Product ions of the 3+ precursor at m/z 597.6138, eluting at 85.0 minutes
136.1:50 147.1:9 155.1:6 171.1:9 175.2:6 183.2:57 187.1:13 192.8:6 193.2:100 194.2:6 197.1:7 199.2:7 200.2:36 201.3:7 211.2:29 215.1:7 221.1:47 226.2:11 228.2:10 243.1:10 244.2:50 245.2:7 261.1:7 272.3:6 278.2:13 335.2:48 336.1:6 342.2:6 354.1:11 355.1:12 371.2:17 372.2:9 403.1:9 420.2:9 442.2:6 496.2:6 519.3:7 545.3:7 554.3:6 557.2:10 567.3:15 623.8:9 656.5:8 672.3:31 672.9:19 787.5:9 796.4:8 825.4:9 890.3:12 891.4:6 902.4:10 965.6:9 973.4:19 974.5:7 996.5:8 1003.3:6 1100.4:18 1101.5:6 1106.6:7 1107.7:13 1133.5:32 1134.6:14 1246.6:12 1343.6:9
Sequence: GYNIPLC[+57.0215]ADMHFQPK (0.99)
Modifications: carbamidomethylation on C7 | Molecular formula: C80H119N21O22S2 | Monoisotopic mass: 1789.8280 Da | Error: -4.7 ppm | Matched intensity: 54% | Bonds covered: 13 of 14 | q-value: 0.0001 | Protein: 4-hydroxy-3-methylbut-2-en-1-yl diphosphate synthase (ferredoxin), chloroplastic (AB1Y20_000361, A0AB34K8B9) | Position in protein: 149-163 | Species: Prymnesium parvum
Identified fragments: imm(Y) 136.1, y1 147.1, a2 193.2, b2 221.1, y2-18 226.2, y2 244.2, b3 335.2, y3-17 355.1, y3 372.2, a4 420.2, y4 519.3, b5 545.3, y9^2 567.3, y10^2 623.8, y5 656.5, y11^2 672.3, y6 787.5, y7 902.4, y8 973.4, y8 13C 974.5, y9 1133.5, y9 13C 1134.6, y10 1246.6, y11 1343.6

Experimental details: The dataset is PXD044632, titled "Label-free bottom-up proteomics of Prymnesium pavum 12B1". The sample analysed here came from Prymnesium parvum. The sample: strain: 12B1; material: lyophilized cell pellet; extract: tryptic peptides (urea/SDS lysate). Cleaved with trypsin. Acquired on Orbitrap Fusion with HCD. MS2 resolution: low (0.5 m/z tolerance).